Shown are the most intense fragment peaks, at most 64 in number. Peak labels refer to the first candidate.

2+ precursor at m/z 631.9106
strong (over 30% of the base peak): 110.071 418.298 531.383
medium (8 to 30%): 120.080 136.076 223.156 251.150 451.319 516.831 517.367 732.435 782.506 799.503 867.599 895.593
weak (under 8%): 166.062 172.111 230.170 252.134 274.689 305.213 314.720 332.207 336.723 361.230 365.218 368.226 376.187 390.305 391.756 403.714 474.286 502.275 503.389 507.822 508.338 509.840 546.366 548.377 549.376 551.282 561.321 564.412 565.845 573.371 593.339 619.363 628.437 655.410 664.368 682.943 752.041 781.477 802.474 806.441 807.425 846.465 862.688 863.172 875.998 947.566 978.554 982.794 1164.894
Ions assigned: 368.226 = y3+, 732.435 = y7+, 418.298 = b1+, 531.383 = b2+, 628.437 = b3+, 782.506 = b5+, 895.593 = b6+, 516.831 = b7++, 573.371 = b8++, 507.822 = b7-H2O++, 390.305 = a1+, 503.389 = a2+, 867.599 = a6+, 223.156 = IH-CO internal, 251.150 = IH internal, 252.134 = PPG internal, 365.218 = LPPG internal, 502.275 = PPGIH internal, 110.071 = Imm-H, 305.213 = cleaved tag
Proposed peptides:
- [TMTpro]-LLPPGIHIV (99%)
Modifications: a TMTpro tag on the N-terminus
Theoretical neutral mass: 1261.8083 Da
Error: -1.3 ppm
Explained intensity: 64%
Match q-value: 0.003
Species: Homo sapiens
Observed mass: 1261.807 Da
Peptide ends: one end was not made by the enzyme

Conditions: The sample originates from Homo sapiens. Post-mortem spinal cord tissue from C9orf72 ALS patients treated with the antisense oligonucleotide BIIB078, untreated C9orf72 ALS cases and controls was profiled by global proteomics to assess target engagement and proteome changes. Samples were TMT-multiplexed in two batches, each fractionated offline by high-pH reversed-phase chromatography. Sample conditions: run type: fraction series; material: spinal cord tissue; extract: high-pH reversed-phase peptide fraction; fraction: 28. The protease here was trypsin. Acquisition: HCD on Orbitrap Astral.